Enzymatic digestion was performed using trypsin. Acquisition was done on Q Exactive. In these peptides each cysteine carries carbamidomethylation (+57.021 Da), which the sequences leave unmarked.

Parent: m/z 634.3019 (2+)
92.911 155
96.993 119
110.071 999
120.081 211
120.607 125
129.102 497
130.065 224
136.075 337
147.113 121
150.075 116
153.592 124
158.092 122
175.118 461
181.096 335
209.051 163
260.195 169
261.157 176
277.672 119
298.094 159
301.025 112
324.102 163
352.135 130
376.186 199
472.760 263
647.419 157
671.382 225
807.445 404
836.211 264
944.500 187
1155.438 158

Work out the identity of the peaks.
110.071	immonium H
120.081	immonium F
136.075	immonium Y
158.092	y1-NH3
175.118	y1
261.157	internal LF
298.094	internal CH
324.102	b2
472.760	y7^2+
647.419	y5
807.445	y6
944.500	y7

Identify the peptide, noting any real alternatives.
YCHCLLFVR
Estimated probability: 0.95

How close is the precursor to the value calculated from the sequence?
Theory gives m/z 634.3074; the error is then -8.6 ppm.

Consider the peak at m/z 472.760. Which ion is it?
m/z 472.760 is due to y7^2+, that is, the last 7 residues (HCLLFVR), charge 2+.

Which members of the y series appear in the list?
y1, y5, y6 and y7.

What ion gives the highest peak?
The m/z 110.071 peak is immonium H, meaning the immonium ion of histidine.